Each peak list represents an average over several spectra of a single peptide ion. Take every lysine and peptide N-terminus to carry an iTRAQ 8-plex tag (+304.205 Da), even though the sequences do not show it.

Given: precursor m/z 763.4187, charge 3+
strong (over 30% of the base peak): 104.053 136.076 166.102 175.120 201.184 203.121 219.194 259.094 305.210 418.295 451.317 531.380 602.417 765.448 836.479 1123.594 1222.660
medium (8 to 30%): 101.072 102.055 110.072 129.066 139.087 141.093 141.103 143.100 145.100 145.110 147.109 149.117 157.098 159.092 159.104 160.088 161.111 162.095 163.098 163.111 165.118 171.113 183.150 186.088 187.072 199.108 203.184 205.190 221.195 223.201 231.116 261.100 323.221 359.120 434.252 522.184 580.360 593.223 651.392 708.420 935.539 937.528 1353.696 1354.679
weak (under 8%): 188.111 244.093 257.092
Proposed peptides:
1) IIAYGDADVMVAGGAEK (99%)
Elemental formula: C87[13C]14H166N24[15N]2O31S
Calculated mass: 2287.2343 Da
Matched intensity: 57%
Bonds covered: 13 of 16
Protein: 3-oxoacyl-[acyl-carrier-protein] synthase 2 (fabF, P0AAI5)
Residues: 177-193
Organism: Escherichia coli
Stretches of unproven order: Y4-D6, A7-D8
Assignments: 101.072: int AG-CO; 102.055: imm(E); 104.053: imm(M); 129.066: int AG; 136.076: imm(Y); 171.113: int VA; 186.088: int AGG; 187.072: int DA; 203.121: int VM-CO; 231.116: int VM; 244.093: int GDA; 305.210: cleaved tag; 359.120: int GDAD; 418.295: b1; 451.317: y1; 531.380: b2; 580.360: y2; 602.417: b3; 651.392: y3; 708.420: y4; 765.448: y5; 836.479: y6; 935.539: y7; 937.528: b6; 1123.594: b8; 1222.660: b9; 1353.696: b10; 1354.679: b10 iso1

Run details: This sample is of Escherichia coli origin. Tandem mass spectra were obtained by HCD.